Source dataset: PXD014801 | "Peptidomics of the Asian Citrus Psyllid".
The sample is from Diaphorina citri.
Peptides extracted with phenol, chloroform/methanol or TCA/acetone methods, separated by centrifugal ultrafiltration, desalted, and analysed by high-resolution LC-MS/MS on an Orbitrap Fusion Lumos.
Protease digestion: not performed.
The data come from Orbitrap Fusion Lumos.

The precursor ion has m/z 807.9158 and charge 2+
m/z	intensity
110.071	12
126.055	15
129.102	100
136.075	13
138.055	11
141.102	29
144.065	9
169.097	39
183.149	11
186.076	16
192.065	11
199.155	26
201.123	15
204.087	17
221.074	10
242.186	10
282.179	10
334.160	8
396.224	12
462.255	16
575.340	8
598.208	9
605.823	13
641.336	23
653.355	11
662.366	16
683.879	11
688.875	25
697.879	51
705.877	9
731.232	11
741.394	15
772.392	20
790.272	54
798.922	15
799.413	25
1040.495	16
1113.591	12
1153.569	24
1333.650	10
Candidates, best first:
#1 APLNEEKEELKLSD, 99%
Formula: C69H115N17O27
Error: +1.4 ppm
Cleavages seen: 9 of 13
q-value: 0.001
Species: Diaphorina citri
Labelled peaks:
* 141.102 = a2
* 169.097 = b2
* 201.123 = internal-LS
* 221.074 = y2
* 242.186 = internal-LK
* 282.179 = b3
* 334.160 = y3
* 396.224 = b4
* 462.255 = y4
* 575.340 = y5
* 641.336 = b11++
* 688.875 = b12-H2O++
* 697.879 = b12++
* 741.394 = b13++
* 772.392 = y13++
* 1040.495 = b9
* 1153.569 = b10
* 1333.650 = y11